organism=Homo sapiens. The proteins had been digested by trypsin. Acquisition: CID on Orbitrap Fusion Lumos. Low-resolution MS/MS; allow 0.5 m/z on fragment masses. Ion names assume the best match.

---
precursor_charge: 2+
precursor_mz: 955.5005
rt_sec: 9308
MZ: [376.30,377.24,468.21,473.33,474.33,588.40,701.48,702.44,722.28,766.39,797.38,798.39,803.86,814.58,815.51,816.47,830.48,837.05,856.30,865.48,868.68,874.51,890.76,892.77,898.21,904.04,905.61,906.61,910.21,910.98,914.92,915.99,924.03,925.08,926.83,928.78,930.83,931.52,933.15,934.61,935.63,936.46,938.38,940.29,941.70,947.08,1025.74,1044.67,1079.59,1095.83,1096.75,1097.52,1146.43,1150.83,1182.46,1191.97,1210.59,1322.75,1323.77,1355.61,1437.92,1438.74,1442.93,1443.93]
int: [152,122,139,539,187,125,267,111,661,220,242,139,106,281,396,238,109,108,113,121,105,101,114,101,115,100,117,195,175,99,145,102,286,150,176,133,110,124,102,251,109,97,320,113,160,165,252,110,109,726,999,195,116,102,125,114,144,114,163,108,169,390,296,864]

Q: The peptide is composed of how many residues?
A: 15 residues in total.

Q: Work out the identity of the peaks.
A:
- 376.30: y1 +K(+229.16)
- 473.33: y2 +P
- 588.40: y3 +D
- 701.48: y4 +I
- 814.58: y5 +I
- 1095.83: y8 +PAL
- 1442.93: y11 +PSY
- 722.28: y11^2+
- 468.21: b4
- 815.51: b7 +PSY
- 1096.75: b10 +PAL
- 1322.75: b12 +II
- 1437.92: b13 +D
- 797.38: b7-18
- 474.33: y2 13C
- 702.44: y4 13C
- 798.39: b7-18 13C
- 816.47: b7 13C

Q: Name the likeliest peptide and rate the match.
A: C(+57.02)SGYPSYPALIIDPK(+229.16) (secure)

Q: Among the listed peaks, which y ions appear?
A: y1, y2, y3, y4, y5, y8 and y11.

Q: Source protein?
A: Bromodomain-containing protein 1 (BRD1, O95696), residues 937 to 951.